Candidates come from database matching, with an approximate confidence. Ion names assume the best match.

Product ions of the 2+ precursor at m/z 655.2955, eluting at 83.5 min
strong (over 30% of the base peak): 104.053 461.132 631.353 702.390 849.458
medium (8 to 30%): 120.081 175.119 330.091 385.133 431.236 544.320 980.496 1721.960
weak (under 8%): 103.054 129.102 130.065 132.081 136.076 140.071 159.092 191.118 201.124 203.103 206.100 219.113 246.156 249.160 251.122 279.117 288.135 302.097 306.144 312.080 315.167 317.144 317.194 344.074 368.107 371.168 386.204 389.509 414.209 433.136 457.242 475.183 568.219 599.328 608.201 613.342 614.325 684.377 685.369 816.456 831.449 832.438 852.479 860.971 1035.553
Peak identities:
imm. M	104.05
imm. F	120.08
imm. W	159.09
y1	175.12
internal-FA-CO	191.12
internal-SL	201.12
internal-FA	219.11
y2	246.16
internal-MF-CO	251.12
internal-MF	279.12
internal-FAS-H2O	288.14
a2	302.10
internal-FAS	306.14
b2-H2O	312.08
internal-SLN	315.17
y3	317.19
b2	330.09
internal-ASLN	386.20
y4-NH3	414.21
y4	431.24
a3	433.14
b3	461.13
y5	544.32
b4	608.20
y6-H2O	613.34
y6-NH3	614.33
y6	631.35
y7-H2O	684.38
y7-NH3	685.37
y7	702.39
y8-H2O	831.45
y8-NH3	832.44
y8	849.46
y9	980.50
Putative peptide: C[Pyro-carbamidomethyl]WMFASLNAAR
Estimated confidence: 0.75

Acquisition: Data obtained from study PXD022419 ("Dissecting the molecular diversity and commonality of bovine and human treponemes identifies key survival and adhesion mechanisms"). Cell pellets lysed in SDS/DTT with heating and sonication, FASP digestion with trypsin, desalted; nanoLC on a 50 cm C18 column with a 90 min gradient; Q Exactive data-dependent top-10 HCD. Recorded for this sample: organism: Treponema phagedenis; material: cell pellet. Cleaved with trypsin. The mass spectrometer used for acquisition was Q Exactive.